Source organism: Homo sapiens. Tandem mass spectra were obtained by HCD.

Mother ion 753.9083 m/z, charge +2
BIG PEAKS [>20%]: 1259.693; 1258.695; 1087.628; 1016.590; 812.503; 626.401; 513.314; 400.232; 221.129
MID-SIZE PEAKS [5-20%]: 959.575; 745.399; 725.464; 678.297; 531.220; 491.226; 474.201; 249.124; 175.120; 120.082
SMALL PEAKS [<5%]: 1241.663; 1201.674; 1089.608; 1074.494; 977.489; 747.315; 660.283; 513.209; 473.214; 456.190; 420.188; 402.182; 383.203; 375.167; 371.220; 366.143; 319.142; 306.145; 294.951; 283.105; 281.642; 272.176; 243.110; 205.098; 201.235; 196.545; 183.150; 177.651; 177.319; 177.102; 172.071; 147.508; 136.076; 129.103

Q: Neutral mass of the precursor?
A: It is 1505.802 Da, since (m/z − 1.00728) × 2 gives that value.

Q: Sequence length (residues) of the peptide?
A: The peptide is 15 residues long.

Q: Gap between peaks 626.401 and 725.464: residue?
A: They sit 99.063 apart, and that matches valine (V) (residue mass 99.068).

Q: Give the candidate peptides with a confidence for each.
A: TFGNAGFSVLLPGAR - 0.99

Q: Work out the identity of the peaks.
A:
* 120.082 = F immonium
* 172.071 = internal GN
* 175.120 = y1
* 177.102 = internal FG-28
* 205.098 = internal FG
* 221.129 = a2
* 243.110 = internal GNA
* 249.124 = b2
* 306.145 = b3
* 319.142 = internal FGN
* 383.203 = y4-17
* 400.232 = y4
* 402.182 = b4-18
* 420.188 = b4
* 473.214 = b5-18
* 474.201 = b5-17
* 491.226 = b5
* 513.314 = y5
* 531.220 = b6-17
* 626.401 = y6
* 678.297 = b7-17
* 725.464 = y7
* 745.399 = precursor-17^2
* 812.503 = y8
* 959.575 = y9
* 1016.590 = y10
* 1087.628 = y11
* 1201.674 = y12
* 1241.663 = y13-17
* 1258.695 = y13
* 1259.693 = y13 isotope